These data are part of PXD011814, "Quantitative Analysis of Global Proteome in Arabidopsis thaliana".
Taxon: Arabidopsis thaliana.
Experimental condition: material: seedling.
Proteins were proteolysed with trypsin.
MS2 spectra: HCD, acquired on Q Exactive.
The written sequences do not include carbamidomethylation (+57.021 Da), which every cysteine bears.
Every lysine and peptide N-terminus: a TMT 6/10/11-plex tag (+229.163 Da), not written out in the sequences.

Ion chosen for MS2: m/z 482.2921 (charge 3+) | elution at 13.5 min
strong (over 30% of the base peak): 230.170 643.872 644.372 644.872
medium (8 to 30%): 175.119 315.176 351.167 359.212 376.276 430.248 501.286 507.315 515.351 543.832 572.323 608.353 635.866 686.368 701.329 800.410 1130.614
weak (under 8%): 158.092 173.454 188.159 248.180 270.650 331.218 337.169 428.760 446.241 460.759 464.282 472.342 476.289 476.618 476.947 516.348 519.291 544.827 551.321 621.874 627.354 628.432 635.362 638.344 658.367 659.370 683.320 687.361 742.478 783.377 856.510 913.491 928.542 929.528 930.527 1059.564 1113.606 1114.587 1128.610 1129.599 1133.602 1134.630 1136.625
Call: EAAANNLKR
Confidence in the match: 99%
PTMs: only the fixed ones | Matched intensity: 33% | Cleavages seen: 8 of 8 | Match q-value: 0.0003
Fragment annotation: 230.170 intact tag | 175.119 y1 | 501.286 b3 | 572.323 b4 | 543.832 y8++ | 686.368 b5 | 800.410 b6 | 515.351 y2-NH3 | 359.212 b1 | 430.248 b2 | 476.947 precursor-NH3+++ M+1 | 476.618 precursor-NH3+++ | 158.092 y1-NH3 | 331.218 a1 | 783.377 b6-NH3 | 658.367 a5 | 913.491 b7 | 476.289 precursor-H2O+++ | 742.478 y4-NH3 | 628.432 y3-NH3 | 464.282 y6-NH3++ | 428.760 y5-NH3++